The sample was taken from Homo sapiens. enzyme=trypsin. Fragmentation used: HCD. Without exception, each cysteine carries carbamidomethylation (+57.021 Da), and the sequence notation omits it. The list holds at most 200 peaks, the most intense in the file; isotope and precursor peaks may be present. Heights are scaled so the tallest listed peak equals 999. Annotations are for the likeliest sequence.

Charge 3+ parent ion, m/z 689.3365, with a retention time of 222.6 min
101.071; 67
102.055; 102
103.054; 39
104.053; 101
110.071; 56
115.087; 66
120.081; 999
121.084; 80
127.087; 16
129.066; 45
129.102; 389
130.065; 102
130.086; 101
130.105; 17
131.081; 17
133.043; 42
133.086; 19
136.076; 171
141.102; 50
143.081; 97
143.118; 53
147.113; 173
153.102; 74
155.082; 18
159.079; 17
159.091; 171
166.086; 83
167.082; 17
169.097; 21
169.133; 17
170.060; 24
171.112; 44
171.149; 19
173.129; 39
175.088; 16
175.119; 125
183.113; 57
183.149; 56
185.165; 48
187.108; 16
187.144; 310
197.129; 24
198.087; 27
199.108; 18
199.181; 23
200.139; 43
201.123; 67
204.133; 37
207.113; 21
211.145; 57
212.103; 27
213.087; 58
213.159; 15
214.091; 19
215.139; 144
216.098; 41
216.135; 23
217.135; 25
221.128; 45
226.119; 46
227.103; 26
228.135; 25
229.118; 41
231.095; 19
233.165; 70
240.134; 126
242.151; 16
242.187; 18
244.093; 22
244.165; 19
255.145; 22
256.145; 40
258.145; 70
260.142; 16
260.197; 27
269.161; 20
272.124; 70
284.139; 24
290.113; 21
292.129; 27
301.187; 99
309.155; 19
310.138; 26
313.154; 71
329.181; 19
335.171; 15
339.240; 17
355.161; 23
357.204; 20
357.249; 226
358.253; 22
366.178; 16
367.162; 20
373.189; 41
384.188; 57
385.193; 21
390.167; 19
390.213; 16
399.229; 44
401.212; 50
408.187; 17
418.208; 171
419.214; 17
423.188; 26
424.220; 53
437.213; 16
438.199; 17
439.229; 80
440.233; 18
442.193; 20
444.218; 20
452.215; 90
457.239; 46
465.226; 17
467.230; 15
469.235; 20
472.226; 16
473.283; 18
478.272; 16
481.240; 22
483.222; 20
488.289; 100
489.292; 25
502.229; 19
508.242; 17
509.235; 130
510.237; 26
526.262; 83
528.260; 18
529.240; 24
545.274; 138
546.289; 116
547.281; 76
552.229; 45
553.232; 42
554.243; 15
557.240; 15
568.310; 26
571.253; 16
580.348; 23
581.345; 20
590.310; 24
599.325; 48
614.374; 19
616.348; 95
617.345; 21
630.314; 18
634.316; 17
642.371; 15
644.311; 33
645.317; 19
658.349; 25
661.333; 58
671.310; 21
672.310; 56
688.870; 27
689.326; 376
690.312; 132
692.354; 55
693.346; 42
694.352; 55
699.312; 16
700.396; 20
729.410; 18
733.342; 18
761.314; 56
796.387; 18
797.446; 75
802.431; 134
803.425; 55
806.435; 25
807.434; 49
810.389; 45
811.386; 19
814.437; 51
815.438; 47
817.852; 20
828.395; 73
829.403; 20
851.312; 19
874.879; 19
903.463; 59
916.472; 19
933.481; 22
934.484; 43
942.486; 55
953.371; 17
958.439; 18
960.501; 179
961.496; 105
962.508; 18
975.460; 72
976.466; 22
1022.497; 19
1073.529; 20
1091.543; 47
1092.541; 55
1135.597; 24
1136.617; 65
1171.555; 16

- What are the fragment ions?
  147.113,y1
260.197,y2
357.249,y3
488.289,y4
616.348,y5
802.431,y6
903.463,y7
960.501,y8
1091.543,y9
216.135,b2
401.212,b4
828.395,b8
975.460,b9
129.102,y1-H2O
130.086,y1-NH3
242.187,y2-H2O
339.240,y3-H2O
599.325,y5-NH3
942.486,y8-H2O
1073.529,y9-H2O
199.108,b2-NH3
269.161,b3-H2O
384.188,b4-NH3
481.240,b5-NH3
810.389,b8-H2O
958.439,b9-NH3
292.129,internal-GSF
101.071,imm(Q)
104.053,imm(M)
120.081,imm(F)
159.091,imm(W)
121.084,imm(F) iso1
130.105,y1-H2O iso1
358.253,y3 iso1
385.193,b4-NH3 iso1
489.292,y4 iso1
811.386,b8-H2O iso1
829.403,b8 iso1
961.496,y8 iso1
976.466,b9 iso1
1092.541,y9 iso1

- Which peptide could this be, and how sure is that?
  SKANPWGSFMGTWQMPLK (99%)

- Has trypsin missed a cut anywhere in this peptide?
  n = 1; after K2.